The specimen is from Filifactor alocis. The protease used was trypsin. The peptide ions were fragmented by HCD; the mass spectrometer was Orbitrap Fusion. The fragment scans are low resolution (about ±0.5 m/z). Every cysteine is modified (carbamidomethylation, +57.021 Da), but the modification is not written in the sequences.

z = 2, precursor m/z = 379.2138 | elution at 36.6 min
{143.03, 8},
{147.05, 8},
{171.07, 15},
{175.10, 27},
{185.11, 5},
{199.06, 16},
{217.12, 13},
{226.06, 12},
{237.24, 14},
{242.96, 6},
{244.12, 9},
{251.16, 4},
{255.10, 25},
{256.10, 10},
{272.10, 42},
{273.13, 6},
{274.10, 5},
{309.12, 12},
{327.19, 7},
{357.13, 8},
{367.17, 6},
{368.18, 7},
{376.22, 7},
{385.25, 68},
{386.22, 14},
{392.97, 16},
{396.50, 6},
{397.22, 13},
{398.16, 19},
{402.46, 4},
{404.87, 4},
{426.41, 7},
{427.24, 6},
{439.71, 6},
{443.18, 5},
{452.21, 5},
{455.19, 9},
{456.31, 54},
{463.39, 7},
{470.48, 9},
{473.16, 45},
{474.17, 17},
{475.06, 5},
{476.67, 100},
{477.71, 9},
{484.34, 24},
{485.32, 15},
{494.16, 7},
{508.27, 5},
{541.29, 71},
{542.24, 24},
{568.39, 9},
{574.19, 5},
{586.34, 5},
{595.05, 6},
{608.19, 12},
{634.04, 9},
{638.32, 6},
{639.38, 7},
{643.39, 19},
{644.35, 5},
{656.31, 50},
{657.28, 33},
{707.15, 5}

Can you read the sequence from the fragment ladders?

With a charge of 2+, the precursor at m/z 379.2138 amounts to 756.413 Da as a neutral molecule.

Starting from water plus a proton (19.018), the y series reads from the C-terminus:
y1 175.10: +156.08 = R
y2 272.10: +97.00 = P
y3 385.25: +113.15 = L/I
y4 484.34: +99.09 = V
y5 541.29: +56.95 = G
y6 656.31: +115.02 = D
Whole peptide (MH+) minus the last y ion: 101.11 = T

b series | from N-terminus | start H+ (1.007):
b2 217.12: +216.11 = a mass that would fit D + T, or E + S
b3 274.10: +56.98 = G

This spectrum was matched to TDGVLPR, which has a computed mass of 756.413 Da. Note that the steps do not separate L from I.

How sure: 0.99
Peaks accounted for:
175.10	y1
199.06	b2-H2O
217.12	b2
255.10	y2-NH3
272.10	y2
274.10	b3
368.18	y3-NH3
385.25	y3
386.22	y3 isotope
484.34	y4
541.29	y5
542.24	y5 isotope
638.32	y6-H2O
639.38	y6-NH3
656.31	y6